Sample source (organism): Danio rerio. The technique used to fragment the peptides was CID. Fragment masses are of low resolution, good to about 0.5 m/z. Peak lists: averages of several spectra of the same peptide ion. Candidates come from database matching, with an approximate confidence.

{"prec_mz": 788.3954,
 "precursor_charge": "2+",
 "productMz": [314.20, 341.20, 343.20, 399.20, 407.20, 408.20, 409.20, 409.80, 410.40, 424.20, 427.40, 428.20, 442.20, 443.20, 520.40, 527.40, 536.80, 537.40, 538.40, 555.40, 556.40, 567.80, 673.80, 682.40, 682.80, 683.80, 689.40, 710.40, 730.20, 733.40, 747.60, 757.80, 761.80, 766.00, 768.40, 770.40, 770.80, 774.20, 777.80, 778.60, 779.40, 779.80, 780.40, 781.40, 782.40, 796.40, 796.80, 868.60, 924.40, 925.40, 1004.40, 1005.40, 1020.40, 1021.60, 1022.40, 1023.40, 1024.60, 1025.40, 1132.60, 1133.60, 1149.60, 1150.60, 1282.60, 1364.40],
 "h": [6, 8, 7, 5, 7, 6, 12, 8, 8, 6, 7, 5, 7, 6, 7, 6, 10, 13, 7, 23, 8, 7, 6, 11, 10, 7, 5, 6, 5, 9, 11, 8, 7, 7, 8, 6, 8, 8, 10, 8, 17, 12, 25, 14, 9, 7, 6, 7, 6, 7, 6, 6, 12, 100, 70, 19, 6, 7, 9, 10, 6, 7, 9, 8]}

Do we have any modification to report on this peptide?
Yes, the following: carbamidomethylation on C10.

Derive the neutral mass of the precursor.
1574.776 Da, where the mass equals 2 times (m/z − 1.00728).

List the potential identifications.
VITLQPGSPC[Carbamidomethyl]NDFK
How sure: high, 99%

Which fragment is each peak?
m/z 1021.60: y9
m/z 1022.40: y9 13C
m/z 780.40: y6
m/z 555.40: b5
m/z 781.40: y6 13C
m/z 537.40: b5-18
m/z 409.20: y3
m/z 682.40: y12(2+)
m/z 1282.60: b12
m/z 556.40: b5 13C
m/z 427.40: b4
m/z 796.40: b8
m/z 1150.60: b11-17
m/z 1004.40: y9-17
m/z 527.40: a5
m/z 314.20: b3
m/z 924.40: y8

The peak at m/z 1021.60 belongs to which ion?
The peak at m/z 1021.60 comes from y9, that is, the last 9 residues (PGSPCNDFK), charge 1+.

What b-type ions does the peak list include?
b3, b4, b5, b8 and b12.

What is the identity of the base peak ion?
m/z 1021.60 represents y9, namely the last 9 residues (PGSPCNDFK), charge 1+.